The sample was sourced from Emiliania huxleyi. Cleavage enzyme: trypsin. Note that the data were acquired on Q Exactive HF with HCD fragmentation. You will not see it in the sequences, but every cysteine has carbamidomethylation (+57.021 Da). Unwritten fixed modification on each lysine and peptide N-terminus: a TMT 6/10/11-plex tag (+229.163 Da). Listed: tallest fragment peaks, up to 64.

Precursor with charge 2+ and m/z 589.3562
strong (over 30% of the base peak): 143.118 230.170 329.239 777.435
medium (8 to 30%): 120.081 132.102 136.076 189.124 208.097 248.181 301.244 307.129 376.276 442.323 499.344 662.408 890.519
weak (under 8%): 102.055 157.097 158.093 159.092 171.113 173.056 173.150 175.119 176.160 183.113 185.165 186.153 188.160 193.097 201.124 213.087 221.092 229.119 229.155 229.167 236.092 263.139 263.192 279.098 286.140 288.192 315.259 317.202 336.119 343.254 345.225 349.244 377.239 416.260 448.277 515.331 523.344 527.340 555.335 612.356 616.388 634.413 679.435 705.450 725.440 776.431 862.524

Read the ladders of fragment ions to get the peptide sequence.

The precursor at m/z 589.3562 with charge 2+ has a neutral mass of 1176.698 Da.

The y series is read from the C-terminus and starts from water plus a proton (19.018):
y1 132.102: +113.084 = L/I
y2 189.124: +57.022 = G
y3 288.192: +99.068 = V
From the last y ion to the intact peptide (MH+): 889.51 = a stretch of undetermined residues

b fragments, read from the N-terminus, starting with one proton (1.007):
b1 329.239: +328.232 = V with the terminal +229.16
b2 442.323: +113.084 = L/I
b3 499.344: +57.021 = G
b4 662.408: +163.064 = Y
b5 777.435: +115.027 = D
b6 890.519: +113.084 = L/I
Final b -> MH+ less water: 269.18 = possibly L/I + R (order not shown)

Match: VLGYDLVGL, calculated mass 1176.696 Da. Telling L from I takes more than these masses.

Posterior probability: 99%
Ion assignments: [(132.102, "y1"), (189.124, "y2"), (288.192, "y3"), (329.239, "b1"), (442.323, "b2"), (499.344, "b3"), (662.408, "b4"), (777.435, "b5"), (890.519, "b6"), (171.113, "y2-H2O"), (301.244, "a1"), (634.413, "a4"), (862.524, "a6"), (157.097, "internal VG"), (193.097, "internal GY-CO"), (201.124, "internal DL-CO"), (221.092, "internal GY"), (229.119, "internal DL"), (279.098, "internal YD"), (336.119, "internal GYD"), (136.076, "immonium Y"), (230.170, "whole tag")]